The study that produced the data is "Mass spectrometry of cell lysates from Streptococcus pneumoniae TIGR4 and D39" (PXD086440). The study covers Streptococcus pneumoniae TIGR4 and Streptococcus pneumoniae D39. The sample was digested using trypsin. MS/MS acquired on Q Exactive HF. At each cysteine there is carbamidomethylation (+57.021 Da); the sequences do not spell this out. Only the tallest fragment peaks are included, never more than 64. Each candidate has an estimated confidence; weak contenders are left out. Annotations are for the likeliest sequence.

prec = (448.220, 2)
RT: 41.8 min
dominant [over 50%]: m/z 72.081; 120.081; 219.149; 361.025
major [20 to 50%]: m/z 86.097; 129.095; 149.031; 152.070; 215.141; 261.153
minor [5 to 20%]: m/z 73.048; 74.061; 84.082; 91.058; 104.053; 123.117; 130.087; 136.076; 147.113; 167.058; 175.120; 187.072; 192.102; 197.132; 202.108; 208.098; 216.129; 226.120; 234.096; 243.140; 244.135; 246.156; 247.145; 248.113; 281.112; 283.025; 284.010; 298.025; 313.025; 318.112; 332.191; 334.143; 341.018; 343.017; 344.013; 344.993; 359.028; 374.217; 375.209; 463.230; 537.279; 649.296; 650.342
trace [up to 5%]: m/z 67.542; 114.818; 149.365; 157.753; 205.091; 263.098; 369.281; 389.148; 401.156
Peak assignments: 147.113: y1; 261.153: y2; 332.191: y3; 463.230: y4; 649.296: y6; 247.145: b2; 130.087: y1-NH3; 219.149: a2; 318.112: int. GEM; 389.148: int. GEMA; 72.081: V immonium; 84.082: K-NH3 immonium; 104.053: M immonium; 120.081: F immonium
Proposed peptides:
- VFGEMANK: very high
PTMs: none
Molecular formula: C39H62N10O12S
Calculated mass: 894.4269 Da
Bonds covered: 5 of 7
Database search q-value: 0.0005
Source protein: Isoleucine--tRNA ligase (ileS, Q04JB0)
Taxon: Streptococcus pneumoniae
Precursor neutral mass: 894.425 Da
Order taken from the database: V1-F2, G3-E4